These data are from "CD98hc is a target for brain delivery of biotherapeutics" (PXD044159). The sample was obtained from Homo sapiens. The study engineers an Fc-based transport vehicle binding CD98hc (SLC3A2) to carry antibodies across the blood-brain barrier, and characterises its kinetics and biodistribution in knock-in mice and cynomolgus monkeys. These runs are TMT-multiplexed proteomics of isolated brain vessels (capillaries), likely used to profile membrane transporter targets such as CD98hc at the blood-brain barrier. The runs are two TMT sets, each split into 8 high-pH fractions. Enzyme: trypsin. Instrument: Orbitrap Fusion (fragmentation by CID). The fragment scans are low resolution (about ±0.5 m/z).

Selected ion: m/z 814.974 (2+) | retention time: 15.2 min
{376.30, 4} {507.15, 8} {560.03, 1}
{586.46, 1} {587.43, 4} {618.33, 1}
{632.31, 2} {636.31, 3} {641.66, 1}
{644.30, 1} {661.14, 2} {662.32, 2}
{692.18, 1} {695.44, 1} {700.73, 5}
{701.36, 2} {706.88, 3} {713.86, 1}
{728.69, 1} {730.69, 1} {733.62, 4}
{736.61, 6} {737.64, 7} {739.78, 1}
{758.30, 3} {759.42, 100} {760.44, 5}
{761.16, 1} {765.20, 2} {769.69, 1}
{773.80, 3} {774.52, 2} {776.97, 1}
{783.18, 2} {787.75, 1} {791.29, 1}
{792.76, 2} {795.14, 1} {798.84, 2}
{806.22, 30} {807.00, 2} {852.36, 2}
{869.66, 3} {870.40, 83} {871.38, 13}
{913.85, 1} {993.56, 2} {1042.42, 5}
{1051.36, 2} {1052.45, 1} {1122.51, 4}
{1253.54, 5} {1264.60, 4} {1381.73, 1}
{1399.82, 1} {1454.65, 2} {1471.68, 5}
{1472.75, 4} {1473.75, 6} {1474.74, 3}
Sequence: (tmt)-K(tmt)GDPHEMK(tmt) (very strong)
Modified residues: a TMT 6/10/11-plex tag on the N-terminus, a TMT 6/10/11-plex tag on K1 and a TMT 6/10/11-plex tag on K8 | Elemental formula: C63[13C]12H124N15[15N]3O19S | Matched intensity: 71% | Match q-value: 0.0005 | Protein match: NADH dehydrogenase [ubiquinone] 1 alpha subcomplex subunit 10, mitochondrial (NDUFA10, O95299) | Taxon: Homo sapiens | Measured neutral mass: 1627.933 Da | Stretches of unproven order: G2-D3, P4-H5
Peak labels:
{376.30, 4}(y1+) {507.15, 8}(y2+) {560.03, 1}(?)
{586.46, 1}(?) {587.43, 4}(b1+) {618.33, 1}(?)
{632.31, 2}(?) {636.31, 3}(y3+) {641.66, 1}(?)
{644.30, 1}(?) {661.14, 2}(?) {662.32, 2}(?)
{692.18, 1}(?) {695.44, 1}(?) {700.73, 5}(?)
{701.36, 2}(?) {706.88, 3}(?) {713.86, 1}(?)
{728.69, 1}(?) {730.69, 1}(?) {733.62, 4}(?)
{736.61, 6}(?) {737.64, 7}(?) {739.78, 1}(?)
{758.30, 3}(?) {759.42, 100}(b3+) {760.44, 5}(b3+ 13C)
{761.16, 1}(?) {765.20, 2}(?) {769.69, 1}(?)
{773.80, 3}(?) {774.52, 2}(?) {776.97, 1}(?)
{783.18, 2}(?) {787.75, 1}(?) {791.29, 1}(?)
{792.76, 2}(?) {795.14, 1}(?) {798.84, 2}(?)
{806.22, 30}(parent-H2O++) {807.00, 2}(?) {852.36, 2}(?)
{869.66, 3}(?) {870.40, 83}(y5+) {871.38, 13}(y5+ 13C)
{913.85, 1}(?) {993.56, 2}(?) {1042.42, 5}(y7+)
{1051.36, 2}(?) {1052.45, 1}(?) {1122.51, 4}(b6+)
{1253.54, 5}(b7+) {1264.60, 4}(?) {1381.73, 1}(?)
{1399.82, 1}(?) {1454.65, 2}(?) {1471.68, 5}(?)
{1472.75, 4}(?) {1473.75, 6}(?) {1474.74, 3}(?)